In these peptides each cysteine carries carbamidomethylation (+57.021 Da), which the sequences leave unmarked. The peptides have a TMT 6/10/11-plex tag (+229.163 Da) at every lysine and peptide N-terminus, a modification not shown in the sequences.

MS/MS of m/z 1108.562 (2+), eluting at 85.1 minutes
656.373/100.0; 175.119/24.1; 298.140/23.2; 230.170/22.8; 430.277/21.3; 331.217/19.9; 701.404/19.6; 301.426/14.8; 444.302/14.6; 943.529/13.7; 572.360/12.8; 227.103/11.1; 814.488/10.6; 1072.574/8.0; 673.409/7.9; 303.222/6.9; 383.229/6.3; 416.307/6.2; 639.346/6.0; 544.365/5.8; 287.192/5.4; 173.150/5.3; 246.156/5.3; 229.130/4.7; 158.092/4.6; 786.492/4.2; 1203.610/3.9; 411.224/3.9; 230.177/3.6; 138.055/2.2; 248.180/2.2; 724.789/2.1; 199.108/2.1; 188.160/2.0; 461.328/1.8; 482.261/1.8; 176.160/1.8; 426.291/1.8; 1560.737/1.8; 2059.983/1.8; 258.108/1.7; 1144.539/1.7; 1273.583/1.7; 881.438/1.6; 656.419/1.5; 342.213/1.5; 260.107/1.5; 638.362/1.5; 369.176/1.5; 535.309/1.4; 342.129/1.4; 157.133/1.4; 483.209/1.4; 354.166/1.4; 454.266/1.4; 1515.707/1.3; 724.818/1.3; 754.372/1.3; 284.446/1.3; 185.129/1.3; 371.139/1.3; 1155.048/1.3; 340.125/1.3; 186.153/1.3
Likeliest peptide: TLQELEEMQNDPEAIAR (confidence 99%)
Modified residues: only the fixed ones | Chemical formula: C90[13C]4H155N24[15N]O34S | Theoretical neutral mass: 2215.0994 Da | Explained intensity: 85% | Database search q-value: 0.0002 | Protein: Vacuolar protein sorting-associated protein 37C (Vps37c, Q8R105) | Location: 8-24 | Precursor neutral mass: 2215.109 Da
Ion assignments: 157.133 [internal AI-CO]; 158.092 [y1-NH3]; 175.119 [y1]; 185.129 [internal AI]; 199.108 [internal PE-CO]; 227.103 [internal PE]; 229.130 [y2-NH3]; 230.170 [cleaved tag]; 246.156 [y2]; 258.108 [internal QE]; 260.107 [internal MQ]; 298.140 [internal PEA]; 303.222 [a1]; 331.217 [b1]; 342.129 [internal DPE]; 342.213 [y3-NH3]; 411.224 [internal PEAI]; 416.307 [a2]; 426.291 [b2-H2O]; 430.277 [y4]; 444.302 [b2]; 482.261 [internal PEAIA]; 544.365 [a3]; 572.360 [b3]; 638.362 [y6-H2O]; 639.346 [y6-NH3]; 656.373 [y6]; 673.409 [a4]; 701.404 [b4]; 754.372 [y7-NH3]; 786.492 [a5]; 814.488 [b5]; 943.529 [b6]; 1072.574 [b7]; 1144.539 [y10]; 1203.610 [b8]; 1273.583 [y11]; 1515.707 [y13]; 1560.737 [b11]

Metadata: The sample was prepared from Mus musculus. Recorded for this sample: run type: fraction series; material: hippocampus; time: 12 months of age; extract: RIPA-insoluble fraction (8 M urea, 2% SDS); tmt mix: wild type and N40K transgenic; fraction: 25. Digestion: trypsin. Acquired on Q Exactive HF with HCD.